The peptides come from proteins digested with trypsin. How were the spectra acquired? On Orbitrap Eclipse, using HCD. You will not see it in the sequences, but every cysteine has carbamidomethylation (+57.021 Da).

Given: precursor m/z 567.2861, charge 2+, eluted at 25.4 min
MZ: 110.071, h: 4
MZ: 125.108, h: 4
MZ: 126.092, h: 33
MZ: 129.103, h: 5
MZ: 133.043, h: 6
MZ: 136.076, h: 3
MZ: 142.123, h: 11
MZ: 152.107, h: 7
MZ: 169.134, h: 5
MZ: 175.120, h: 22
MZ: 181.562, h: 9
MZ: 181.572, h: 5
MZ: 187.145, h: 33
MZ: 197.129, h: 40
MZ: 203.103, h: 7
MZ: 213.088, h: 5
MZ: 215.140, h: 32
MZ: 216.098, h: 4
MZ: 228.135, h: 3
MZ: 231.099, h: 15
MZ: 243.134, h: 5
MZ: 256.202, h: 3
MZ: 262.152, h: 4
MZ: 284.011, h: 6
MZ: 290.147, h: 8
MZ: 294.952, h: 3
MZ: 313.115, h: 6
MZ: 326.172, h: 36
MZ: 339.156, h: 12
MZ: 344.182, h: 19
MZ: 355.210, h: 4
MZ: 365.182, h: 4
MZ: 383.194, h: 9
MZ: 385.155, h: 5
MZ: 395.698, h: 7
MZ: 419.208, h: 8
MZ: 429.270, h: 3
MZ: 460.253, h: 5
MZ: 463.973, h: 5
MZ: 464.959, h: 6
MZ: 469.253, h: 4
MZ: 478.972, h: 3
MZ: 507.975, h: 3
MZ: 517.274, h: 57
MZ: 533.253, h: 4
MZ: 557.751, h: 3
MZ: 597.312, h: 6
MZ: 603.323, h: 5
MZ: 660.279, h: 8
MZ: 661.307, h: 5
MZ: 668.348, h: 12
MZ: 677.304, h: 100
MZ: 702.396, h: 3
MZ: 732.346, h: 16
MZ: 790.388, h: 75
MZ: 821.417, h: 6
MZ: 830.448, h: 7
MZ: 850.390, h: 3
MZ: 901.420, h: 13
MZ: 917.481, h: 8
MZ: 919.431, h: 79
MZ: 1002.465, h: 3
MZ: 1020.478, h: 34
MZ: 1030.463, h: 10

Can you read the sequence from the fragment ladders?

Precursor record: m/z 567.2861 | charge 2+ | neutral mass 1132.558 Da.

y series (read from the C-terminus; start 19.018, water plus a proton):
y1 175.120: +156.102 = R
y2 290.147: +115.027 = D
y? 460.253: +170.106 = a gap that could be A + V, or G + L/I
y? 517.274: +57.021 = G
y? 677.304: +160.030 = C(+57.02)
y? 790.388: +113.084 = L/I
y? 919.431: +129.043 = E
y? 1020.478: +101.047 = T
Last y ion to whole peptide (MH+): 113.09 = L/I

b ions read from the N-terminal end; the starting point is a proton (1.007):
b2 215.140: +214.133 = a gap that could be L/I + T
b3 344.182: +129.042 = E

From these steps alone: LTELCG[gap 170.106]DR. L stands for leucine or isoleucine, which have the same mass.

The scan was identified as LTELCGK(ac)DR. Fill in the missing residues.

Gap 170.106 -> K(ac) (170.106)
The peptide's calculated mass is 1132.555 Da.

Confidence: 0.99
Ion assignments:
| m/z | ion |
|---|---|
| 175.120 | y1 |
| 290.147 | y2 |
| 460.253 | y3 |
| 517.274 | y4 |
| 677.304 | y5 |
| 339.156 | y5^2+ |
| 790.388 | y6 |
| 395.698 | y6^2+ |
| 919.431 | y7 |
| 1020.478 | y8 |
| 215.140 | b2 |
| 344.182 | b3 |
| 660.279 | y5-NH3 |
| 901.420 | y7-H2O |
| 1002.465 | y8-H2O |
| 197.129 | b2-H2O |
| 326.172 | b3-H2O |
| 187.145 | a2 |
| 203.103 | int TE-CO |
| 213.088 | int TE-H2O |
| 228.135 | int GK(ac) |
| 231.099 | int TE |
| 243.134 | int EL |
| 126.092 | imm. K(ac)-NH3 |
| 133.043 | imm. C(cam) |